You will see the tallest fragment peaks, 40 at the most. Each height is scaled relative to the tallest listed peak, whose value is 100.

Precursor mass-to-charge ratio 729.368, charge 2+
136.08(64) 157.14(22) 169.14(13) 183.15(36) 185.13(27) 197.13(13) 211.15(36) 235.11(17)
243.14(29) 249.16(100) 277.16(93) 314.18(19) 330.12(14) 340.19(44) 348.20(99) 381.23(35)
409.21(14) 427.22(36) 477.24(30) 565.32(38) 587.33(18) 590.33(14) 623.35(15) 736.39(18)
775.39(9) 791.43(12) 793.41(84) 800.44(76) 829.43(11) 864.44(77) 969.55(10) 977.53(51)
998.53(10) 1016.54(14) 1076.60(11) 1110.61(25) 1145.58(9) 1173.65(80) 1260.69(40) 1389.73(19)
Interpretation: EAM(ox)PALTFAFTSR
Estimated probability: 60%
Measured neutral mass: 1456.721 Da
Peak identities:
ion	m/z
y7	829.43
y10	1110.61
b3-18	330.12

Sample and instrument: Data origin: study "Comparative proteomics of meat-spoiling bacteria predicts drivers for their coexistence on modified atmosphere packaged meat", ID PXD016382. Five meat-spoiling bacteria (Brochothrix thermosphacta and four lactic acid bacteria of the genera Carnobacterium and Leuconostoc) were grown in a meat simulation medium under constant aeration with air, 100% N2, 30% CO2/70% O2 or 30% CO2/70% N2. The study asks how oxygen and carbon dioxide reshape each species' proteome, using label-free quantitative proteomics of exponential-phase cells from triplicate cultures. Experimental condition: material: bacterial cells; medium: meat simulation medium; time: exponential growth phase. The proteins underwent trypsin digestion. Instrument: Q Exactive HF-X (fragmentation by HCD).